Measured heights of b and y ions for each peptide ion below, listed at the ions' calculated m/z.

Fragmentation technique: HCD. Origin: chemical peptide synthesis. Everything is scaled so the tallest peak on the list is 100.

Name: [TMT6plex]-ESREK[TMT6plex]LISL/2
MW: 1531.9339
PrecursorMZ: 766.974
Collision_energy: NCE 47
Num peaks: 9
132.102 8 y1
219.134 20 y2
332.218 16 y3
359.213 100 b1
446.245 31 b2
544.827 12 b5++
587.871 74 y8++
602.346 28 b3
731.389 66 b4

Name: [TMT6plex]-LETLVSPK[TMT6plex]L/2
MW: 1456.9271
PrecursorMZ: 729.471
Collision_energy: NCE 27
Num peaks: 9
343.254 33 b1
472.297 33 b2
586.413 67 y3
663.924 67 b8++
673.445 100 y4
686.429 67 b4
772.513 33 y5
785.497 67 b5
872.529 67 b6

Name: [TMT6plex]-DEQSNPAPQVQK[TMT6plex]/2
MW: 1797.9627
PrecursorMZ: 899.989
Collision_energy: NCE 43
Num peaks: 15
345.197 100 b1
376.276 70 y1
474.240 70 b2
504.334 51 y2
602.298 49 b3
603.403 29 y3
689.330 31 b4
731.461 6 y4
803.373 67 b5
828.514 52 y5
899.551 5 y6
900.426 16 b6
971.463 12 b7
996.604 9 y7
1196.574 1 b9

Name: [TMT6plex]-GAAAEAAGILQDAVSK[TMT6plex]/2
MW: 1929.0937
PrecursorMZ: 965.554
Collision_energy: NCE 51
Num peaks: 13
287.192 67 b1
358.229 99 b2
376.276 16 y1
429.266 100 b3
463.308 21 y2
500.303 64 b4
562.376 3 y3
629.346 80 b5
633.413 4 y4
700.383 38 b6
771.420 18 b7
828.441 21 b8
941.525 2 b9

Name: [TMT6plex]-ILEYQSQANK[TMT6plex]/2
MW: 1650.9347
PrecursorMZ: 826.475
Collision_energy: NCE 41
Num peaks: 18
343.254 100 b1
376.276 36 y1
456.338 53 b2
490.319 30 y2
561.356 30 y3
585.381 83 b3
689.414 10 y4
748.444 26 b4
776.446 25 y5
876.503 21 b5
904.505 9 y6
963.535 10 b6
1067.568 9 y7
1091.593 7 b7
1162.631 4 b8
1196.611 5 y8
1276.673 1 b9
1309.695 5 y9

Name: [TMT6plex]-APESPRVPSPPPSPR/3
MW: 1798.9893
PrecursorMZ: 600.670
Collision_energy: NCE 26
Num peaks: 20
175.119 8 y1
272.172 8 y2
301.207 23 b1
325.685 12 y6++
417.727 12 y8++
434.248 23 b6++
483.782 19 b7++
527.303 46 b3
553.309 4 y5
575.825 19 b9++
593.838 8 y11++
614.335 12 b4
637.354 100 y12++
650.362 12 y6
672.877 4 b11++
750.402 65 y14++
764.920 31 b13++
813.446 4 b14++
834.447 27 y8
933.515 12 y9

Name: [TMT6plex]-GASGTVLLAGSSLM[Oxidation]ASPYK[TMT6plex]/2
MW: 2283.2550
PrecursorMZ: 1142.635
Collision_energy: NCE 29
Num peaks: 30
287.192 5 b1
358.229 13 b2
376.276 44 y1
445.261 11 b3
502.282 5 b4
539.339 3 y2
603.330 28 b5
636.392 100 y3
702.398 53 b6
723.424 39 y4
794.461 26 y5
815.482 69 b7
928.567 73 b8
941.496 8 y6
999.604 62 b9
1054.580 6 y7
1056.625 19 b10
1143.657 19 b11
1228.645 7 y9
1230.689 13 b12
1285.666 34 y10
1343.773 13 b13
1356.703 32 y11
1469.787 17 y12
1490.809 10 b14
1561.846 12 b15
1582.871 11 y13
1648.878 17 b16
1681.940 5 y14
1908.994 4 b18

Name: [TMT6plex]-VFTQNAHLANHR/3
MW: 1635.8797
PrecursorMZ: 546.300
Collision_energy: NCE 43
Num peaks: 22
175.119 84 y1
312.178 20 y2
329.239 87 b1
374.204 12 y6++
409.723 1 y7++
426.221 16 y3
476.307 87 b2
497.258 92 y4
514.280 7 b7++
570.822 1 b8++
577.355 62 b3
581.297 1 y10++
610.342 100 y5
705.413 61 b4
747.401 34 y6
818.438 14 y7
819.456 59 b5
890.493 29 b6
932.481 7 y8
1027.552 1 b7
1060.540 2 y9
1161.587 2 y10

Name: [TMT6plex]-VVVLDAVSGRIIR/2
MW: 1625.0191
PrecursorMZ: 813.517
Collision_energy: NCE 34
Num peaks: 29
175.119 42 y1
288.203 6 y2
329.239 68 b1
401.287 9 y3
428.307 53 b2
436.277 16 y8++
493.791 2 y9++
527.375 40 b3
557.388 2 y4
599.867 3 y11++
613.377 9 b10++
614.410 4 y5
640.460 16 b4
649.401 6 y12++
669.919 6 b11++
701.442 6 y6
726.461 22 b12++
755.486 100 b5
800.510 4 y7
826.524 13 b6
871.547 76 y8
925.592 8 b7
986.574 9 y9
1012.624 3 b8
1099.658 9 y10
1198.727 11 y11
1225.747 3 b10
1297.795 10 y12
1451.915 8 b12

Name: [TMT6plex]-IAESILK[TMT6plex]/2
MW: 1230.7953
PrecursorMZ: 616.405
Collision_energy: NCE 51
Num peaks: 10
343.254 92 b1
376.276 57 y1
414.291 60 b2
489.360 31 y2
543.334 100 b3
630.366 63 b4
689.476 7 y4
743.450 8 b5
818.518 2 y5
889.556 3 y6

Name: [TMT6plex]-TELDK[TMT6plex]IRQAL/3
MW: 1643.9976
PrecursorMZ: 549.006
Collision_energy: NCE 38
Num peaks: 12
132.102 15 y1
203.139 8 y2
331.218 8 b1
460.260 23 b2
479.324 100 y6++
487.299 8 y4
523.318 77 b5++
536.837 8 y7++
579.860 31 b6++
593.379 15 y8++
657.901 15 y9++
688.371 38 b4